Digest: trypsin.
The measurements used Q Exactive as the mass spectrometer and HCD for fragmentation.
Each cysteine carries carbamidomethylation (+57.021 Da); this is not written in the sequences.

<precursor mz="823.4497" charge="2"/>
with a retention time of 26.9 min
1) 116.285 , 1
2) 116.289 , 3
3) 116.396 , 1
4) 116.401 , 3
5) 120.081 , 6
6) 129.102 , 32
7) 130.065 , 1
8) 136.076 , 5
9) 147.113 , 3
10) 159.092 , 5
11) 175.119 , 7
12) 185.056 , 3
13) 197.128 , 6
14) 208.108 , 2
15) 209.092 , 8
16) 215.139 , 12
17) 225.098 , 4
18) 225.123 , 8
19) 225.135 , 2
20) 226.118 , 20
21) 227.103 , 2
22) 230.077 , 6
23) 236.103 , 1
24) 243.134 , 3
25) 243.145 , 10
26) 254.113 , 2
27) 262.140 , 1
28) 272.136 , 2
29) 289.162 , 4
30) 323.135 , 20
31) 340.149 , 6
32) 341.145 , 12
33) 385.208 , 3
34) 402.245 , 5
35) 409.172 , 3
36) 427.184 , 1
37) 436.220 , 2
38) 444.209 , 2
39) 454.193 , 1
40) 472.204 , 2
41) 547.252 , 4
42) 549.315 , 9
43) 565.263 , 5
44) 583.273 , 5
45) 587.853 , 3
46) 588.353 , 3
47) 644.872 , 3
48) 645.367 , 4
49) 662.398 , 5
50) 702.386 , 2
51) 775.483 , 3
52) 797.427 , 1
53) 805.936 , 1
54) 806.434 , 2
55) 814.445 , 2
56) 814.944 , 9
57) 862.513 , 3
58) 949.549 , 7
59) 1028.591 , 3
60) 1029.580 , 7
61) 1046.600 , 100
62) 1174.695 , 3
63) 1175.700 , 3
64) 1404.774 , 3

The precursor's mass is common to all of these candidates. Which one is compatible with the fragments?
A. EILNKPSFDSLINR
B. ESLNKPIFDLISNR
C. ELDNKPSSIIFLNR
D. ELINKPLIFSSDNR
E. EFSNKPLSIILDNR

ELDNKPSSIIFLNR, candidate C. Count of matched b and y ions: 5 for A, 3 for B, 15 for C, 4 for D and 2 for E.

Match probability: 0.99
Annotated peaks:
  120.081 imm. F
  175.119 y1
  215.139 a2
  225.123 b2-H2O
  230.077 internal DN
  243.134 b2
  243.145 internal NK
  272.136 y2-NH3
  289.162 y2
  340.149 b3-H2O
  385.208 internal PSSI
  402.245 y3
  444.209 a4
  454.193 b4-H2O
  472.204 b4
  549.315 y4
  583.273 b5-NH3
  587.853 y10++
  588.353 y10++ 13C
  644.872 y11++
  645.367 y5-NH3
  662.398 y5
  702.386 y12++
  775.483 y6
  814.445 parent-H2O++
  814.944 parent-NH3++
  862.513 y7
  949.549 y8
  1028.591 y9-H2O
  1029.580 y9-NH3
  1046.600 y9
  1174.695 y10
  1175.700 y10 13C